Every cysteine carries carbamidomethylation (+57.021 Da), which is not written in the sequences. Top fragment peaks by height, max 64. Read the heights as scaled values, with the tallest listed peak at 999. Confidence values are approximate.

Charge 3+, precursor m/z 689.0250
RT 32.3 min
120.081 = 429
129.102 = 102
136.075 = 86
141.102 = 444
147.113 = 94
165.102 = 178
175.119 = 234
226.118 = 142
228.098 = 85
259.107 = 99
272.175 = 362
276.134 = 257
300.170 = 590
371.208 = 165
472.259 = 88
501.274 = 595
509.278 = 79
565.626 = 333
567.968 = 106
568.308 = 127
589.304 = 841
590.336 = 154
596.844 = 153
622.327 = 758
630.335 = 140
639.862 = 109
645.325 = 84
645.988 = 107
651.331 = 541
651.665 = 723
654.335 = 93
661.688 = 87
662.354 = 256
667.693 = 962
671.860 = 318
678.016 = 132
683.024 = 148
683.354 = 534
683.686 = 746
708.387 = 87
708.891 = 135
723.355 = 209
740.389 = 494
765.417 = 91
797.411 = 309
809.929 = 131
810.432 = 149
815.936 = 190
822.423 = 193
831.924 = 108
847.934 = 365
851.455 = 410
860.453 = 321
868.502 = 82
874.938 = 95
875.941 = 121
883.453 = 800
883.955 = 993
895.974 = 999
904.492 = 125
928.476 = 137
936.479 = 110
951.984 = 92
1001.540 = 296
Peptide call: LWATNHVPEM[+15.9949]VRPTLER (confidence 99%)
Calculated monoisotopic mass: 2064.0575 Da; Protein: Aldo-keto reductase family 1 member D1 (AKR1D1, P51857); Order not shown by the fragments: P8-E9, M10-E16
Peak assignments: 175.119: y1; 509.278: y8 2+; 622.327: y10 2+; 671.860: y11 2+; 740.389: y12 2+; 797.411: y13 2+; 847.934: y14 2+; 565.626: y14 3+; 883.453: y15 2+; 589.304: y15 3+; 651.331: y16 3+; 300.170: b2; 371.208: b3; 472.259: b4; 723.355: b6; 822.423: b7; 639.862: y11-CH4SO 2+; 708.387: y12-CH4SO 2+; 765.417: y13-CH4SO 2+; 815.936: y14-CH4SO 2+; 851.455: y15-CH4SO 2+; 874.938: y15-NH3 2+; 272.175: a2; 667.693: prec-CH4SO 3+; 683.024: prec-H2O 3+; 683.354: prec-NH3 3+; 651.665: y16 3+ iso1; 683.686: prec-NH3 3+ iso1; 708.891: y12-CH4SO 2+ iso1; 883.955: y15 2+ iso1

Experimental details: Taxon: Homo sapiens. Recorded for this sample: clinical group: histologically normal; time: adult; material: liver; extract: SDS-PAGE gel protein fractionation; method: gel fractionation, LTQ Orbitrap Velos; fraction: 05. Digest: trypsin. Fragmentation = HCD.